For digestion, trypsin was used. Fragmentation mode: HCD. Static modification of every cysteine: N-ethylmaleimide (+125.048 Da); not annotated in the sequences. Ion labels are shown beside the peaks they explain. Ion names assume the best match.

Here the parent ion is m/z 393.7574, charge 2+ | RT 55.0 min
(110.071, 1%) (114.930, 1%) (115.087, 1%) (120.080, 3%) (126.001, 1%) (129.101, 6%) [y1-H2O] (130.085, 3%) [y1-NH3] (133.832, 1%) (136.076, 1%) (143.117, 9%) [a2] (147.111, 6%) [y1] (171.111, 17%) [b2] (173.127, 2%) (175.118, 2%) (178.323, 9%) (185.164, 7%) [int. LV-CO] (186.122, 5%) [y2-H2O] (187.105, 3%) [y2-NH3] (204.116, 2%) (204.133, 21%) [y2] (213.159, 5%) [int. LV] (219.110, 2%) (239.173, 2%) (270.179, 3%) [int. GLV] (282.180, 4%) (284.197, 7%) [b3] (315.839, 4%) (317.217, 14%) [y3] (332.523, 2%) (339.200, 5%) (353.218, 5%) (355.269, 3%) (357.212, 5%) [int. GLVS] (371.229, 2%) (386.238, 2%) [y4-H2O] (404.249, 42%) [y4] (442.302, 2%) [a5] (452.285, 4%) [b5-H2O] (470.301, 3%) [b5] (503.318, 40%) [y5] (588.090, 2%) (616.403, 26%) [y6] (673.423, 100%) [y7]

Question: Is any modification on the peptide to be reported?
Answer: The answer is no.

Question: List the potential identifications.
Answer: LGLVSLGK
P(correct): 0.99
Also possible: n/a

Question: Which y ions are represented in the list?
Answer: y1, y2, y3, y4, y5, y6 and y7.